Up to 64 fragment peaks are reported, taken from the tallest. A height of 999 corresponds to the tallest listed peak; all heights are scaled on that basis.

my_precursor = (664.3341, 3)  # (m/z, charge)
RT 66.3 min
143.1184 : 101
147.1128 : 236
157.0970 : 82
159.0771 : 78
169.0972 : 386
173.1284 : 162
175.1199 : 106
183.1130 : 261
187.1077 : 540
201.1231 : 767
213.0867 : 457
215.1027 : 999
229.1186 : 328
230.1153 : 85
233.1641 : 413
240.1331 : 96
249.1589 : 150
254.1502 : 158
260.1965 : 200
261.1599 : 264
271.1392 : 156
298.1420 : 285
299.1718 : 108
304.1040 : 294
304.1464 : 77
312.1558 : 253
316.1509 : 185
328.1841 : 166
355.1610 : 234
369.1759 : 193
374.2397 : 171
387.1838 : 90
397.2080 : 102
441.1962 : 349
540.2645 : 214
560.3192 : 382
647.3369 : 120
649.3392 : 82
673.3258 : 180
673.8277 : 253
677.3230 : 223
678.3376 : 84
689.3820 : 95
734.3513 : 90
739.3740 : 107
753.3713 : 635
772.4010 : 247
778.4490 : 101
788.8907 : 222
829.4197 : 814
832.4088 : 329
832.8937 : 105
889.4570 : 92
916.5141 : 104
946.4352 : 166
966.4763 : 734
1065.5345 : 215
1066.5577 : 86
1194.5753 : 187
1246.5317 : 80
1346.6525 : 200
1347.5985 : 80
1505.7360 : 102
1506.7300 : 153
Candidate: VDLSAPDVEVHGPDWNLK
Certainty: 0.99
Close rivals: none in contention
Cleavages seen: 12 of 17 | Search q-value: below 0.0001 | Source protein: AHNAK nucleoprotein (AHNAK, A0A3Q1NE82) | Residues: 982-999 | Taxon: Bos taurus | Observed mass: 1989.980 Da
Peak labels: 215.1027 -> b2, 829.4197 -> y7, 201.1231 -> LS internal, 966.4763 -> y8, 753.3713 -> y13++, 187.1077 -> a2, 213.0867 -> PD internal, 169.0972 -> AP internal, 560.3192 -> y4, 441.1962 -> PDVE internal, 832.4088 -> y15++, 229.1186 -> DL internal, 298.1420 -> DLS-H2O internal, 183.1130 -> LS-H2O internal, 312.1558 -> PDV internal, 772.4010 -> y6, 147.1128 -> y1, 677.3230 -> PDVEVH internal, 788.8907 -> y14++, 540.2645 -> PDVEV internal, 260.1965 -> y2, 316.1509 -> DLS internal, 374.2397 -> y3, 328.1841 -> b3, 173.1284 -> LS-CO internal, 1506.7300 -> y13 isotope, 647.3369 -> y11++, 1505.7360 -> y13, 397.2080 -> b4-H2O, 159.0771 -> SA internal

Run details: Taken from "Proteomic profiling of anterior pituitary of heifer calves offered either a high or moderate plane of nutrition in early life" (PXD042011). In terms of species, the sample is from Bos taurus. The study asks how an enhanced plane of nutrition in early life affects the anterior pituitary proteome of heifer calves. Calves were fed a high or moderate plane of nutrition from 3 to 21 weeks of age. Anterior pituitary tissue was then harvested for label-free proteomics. Conditions of this sample: material: anterior pituitary; treatment: high plane of nutrition; time: 21 weeks of age. The peptides result from digestion with trypsin. Fragment spectra were generated by HCD and measured on Q Exactive HF.